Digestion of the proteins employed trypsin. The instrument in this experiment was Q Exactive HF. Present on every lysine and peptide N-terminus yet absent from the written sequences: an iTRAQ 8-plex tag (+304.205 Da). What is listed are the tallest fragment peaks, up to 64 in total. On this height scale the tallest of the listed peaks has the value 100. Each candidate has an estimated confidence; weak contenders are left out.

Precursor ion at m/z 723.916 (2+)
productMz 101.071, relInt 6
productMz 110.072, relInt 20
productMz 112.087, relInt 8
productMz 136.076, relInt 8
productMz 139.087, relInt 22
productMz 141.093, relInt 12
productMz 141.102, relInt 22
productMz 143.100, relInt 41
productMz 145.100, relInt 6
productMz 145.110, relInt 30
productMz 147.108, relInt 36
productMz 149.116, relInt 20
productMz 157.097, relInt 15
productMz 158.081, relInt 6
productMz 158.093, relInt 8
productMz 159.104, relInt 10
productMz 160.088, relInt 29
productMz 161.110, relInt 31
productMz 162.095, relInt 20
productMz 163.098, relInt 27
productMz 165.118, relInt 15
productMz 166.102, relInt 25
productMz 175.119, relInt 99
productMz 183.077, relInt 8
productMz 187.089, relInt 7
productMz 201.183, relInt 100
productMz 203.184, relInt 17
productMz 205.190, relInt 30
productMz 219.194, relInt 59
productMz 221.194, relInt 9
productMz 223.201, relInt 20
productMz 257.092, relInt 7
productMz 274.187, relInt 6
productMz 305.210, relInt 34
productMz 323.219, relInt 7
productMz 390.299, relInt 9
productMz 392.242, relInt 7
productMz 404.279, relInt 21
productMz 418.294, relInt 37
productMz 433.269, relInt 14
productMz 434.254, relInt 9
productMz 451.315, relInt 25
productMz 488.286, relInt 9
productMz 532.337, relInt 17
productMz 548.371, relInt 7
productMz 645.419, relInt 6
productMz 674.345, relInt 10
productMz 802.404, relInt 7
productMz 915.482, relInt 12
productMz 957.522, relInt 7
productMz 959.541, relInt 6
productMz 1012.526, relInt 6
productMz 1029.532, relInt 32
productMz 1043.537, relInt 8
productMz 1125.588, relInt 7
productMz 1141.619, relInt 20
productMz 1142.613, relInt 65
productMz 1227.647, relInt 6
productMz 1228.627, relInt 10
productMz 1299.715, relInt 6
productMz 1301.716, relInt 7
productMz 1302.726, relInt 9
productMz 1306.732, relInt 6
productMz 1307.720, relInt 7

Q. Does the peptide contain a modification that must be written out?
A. No reportable modification.

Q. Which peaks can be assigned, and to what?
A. 101.071 imm Q; 112.087 imm R-NH3; 158.093 y1-NH3+; 175.119 y1+; 305.210 whole tag; 390.299 a1+; 418.294 b1+; 488.286 y4+; 532.337 b2+; 645.419 b3+; 674.345 y6+; 802.404 y7+; 915.482 y8+; 959.541 b6+; 1029.532 y9+

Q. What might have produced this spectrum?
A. INLQGEVVDR
Match confidence: 99%

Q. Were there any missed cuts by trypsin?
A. No site was missed.

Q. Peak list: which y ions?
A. y1, y4, y6, y7, y8 and y9.

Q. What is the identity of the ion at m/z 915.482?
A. The annotation at m/z 915.482 is y8+, which stands for the last 8 residues (LQGEVVDR), charge 1+.

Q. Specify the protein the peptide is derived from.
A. Alpha-adducin (A0A3Q1FI44), residues 200 to 209 (other genes whose proteins hold it: 2).